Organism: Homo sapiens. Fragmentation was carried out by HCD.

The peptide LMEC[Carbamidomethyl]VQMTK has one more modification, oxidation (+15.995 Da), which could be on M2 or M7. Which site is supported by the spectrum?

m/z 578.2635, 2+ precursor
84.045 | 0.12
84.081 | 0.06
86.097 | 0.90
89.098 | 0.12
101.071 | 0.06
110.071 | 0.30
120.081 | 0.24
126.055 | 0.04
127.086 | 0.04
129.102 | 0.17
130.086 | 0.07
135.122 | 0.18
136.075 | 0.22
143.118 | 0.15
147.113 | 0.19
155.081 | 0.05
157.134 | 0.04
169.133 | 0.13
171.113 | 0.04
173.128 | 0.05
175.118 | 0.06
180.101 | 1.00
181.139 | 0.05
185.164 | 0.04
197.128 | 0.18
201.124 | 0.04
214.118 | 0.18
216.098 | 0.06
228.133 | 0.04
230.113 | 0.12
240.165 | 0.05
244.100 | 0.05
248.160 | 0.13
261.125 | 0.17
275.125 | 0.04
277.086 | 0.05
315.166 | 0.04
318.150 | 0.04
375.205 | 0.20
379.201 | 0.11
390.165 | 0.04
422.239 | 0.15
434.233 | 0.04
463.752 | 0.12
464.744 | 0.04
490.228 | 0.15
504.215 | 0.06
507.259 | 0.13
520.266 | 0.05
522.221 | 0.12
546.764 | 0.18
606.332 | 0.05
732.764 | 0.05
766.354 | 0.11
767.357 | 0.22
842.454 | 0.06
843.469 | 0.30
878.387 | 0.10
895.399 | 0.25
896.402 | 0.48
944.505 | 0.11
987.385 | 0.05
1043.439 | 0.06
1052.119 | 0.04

The site is M2, that is, LM[Oxidation]EC[Carbamidomethyl]VQMTK. b2 at 261.125, y4 at 507.259 and y7 at 895.399 will fit M2 but will not fit M7.

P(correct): 0.99
Matched peaks: 86.10: Imm-L/I | 895.40: y7 | 147.11: y1 | 197.13: b2-CH4SO | 261.13: b2 | 129.10: y1-H2O | 490.23: y4-NH3 | 507.26: y4 | 248.16: y2 | 84.05: Imm-E-H2O | 379.20: y3 | 766.35: y6 | 130.09: y1-NH3 | 84.08: Imm-K-NH3 | 101.07: Imm-Q | 606.33: y5 | 390.17: b3